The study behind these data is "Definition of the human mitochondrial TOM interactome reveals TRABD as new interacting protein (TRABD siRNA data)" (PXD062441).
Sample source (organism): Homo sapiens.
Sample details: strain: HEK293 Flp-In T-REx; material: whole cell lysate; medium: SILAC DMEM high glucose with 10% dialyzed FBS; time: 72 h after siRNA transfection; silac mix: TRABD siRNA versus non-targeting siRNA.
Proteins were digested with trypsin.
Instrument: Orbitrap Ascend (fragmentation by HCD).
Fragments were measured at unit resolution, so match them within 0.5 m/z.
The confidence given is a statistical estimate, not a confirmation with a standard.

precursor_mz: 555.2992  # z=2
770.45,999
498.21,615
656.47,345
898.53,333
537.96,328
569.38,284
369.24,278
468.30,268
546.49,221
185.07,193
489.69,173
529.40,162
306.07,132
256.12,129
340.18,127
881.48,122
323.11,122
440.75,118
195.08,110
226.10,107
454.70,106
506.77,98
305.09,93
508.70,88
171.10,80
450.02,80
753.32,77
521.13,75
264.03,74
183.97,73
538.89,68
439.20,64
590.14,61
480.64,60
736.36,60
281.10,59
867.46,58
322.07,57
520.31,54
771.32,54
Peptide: NPQNSTVLAR[+10.0083] (prob. 99%)
Theoretical neutral mass: 1108.5864 Da; Mass error: -2.3 ppm; Share of listed intensity explained: 69%; Cleavages seen: 9 of 9
Annotated peaks:
770.45,999 (y7)
498.21,615 (y9(2+))
656.47,345 (y6)
898.53,333 (y8)
537.96,328 (n/a)
569.38,284 (y5)
369.24,278 (y3)
468.30,268 (y4)
546.49,221 (parent-18(2+))
185.07,193 (y1)
489.69,173 (n/a)
529.40,162 (n/a)
306.07,132 (n/a)
256.12,129 (y2)
340.18,127 (b3)
881.48,122 (y8-17)
323.11,122 (b3-17)
440.75,118 (y8-18(2+))
195.08,110 (b2-17)
226.10,107 (n/a)
454.70,106 (n/a)
506.77,98 (n/a)
305.09,93 (n/a)
508.70,88 (n/a)
171.10,80 (n/a)
450.02,80 (y8(2+))
753.32,77 (n/a)
521.13,75 (n/a)
264.03,74 (n/a)
183.97,73 (a2)
538.89,68 (n/a)
439.20,64 (n/a)
590.14,61 (n/a)
480.64,60 (n/a)
736.36,60 (n/a)
281.10,59 (n/a)
867.46,58 (n/a)
322.07,57 (b3-18)
520.31,54 (n/a)
771.32,54 (y7+i)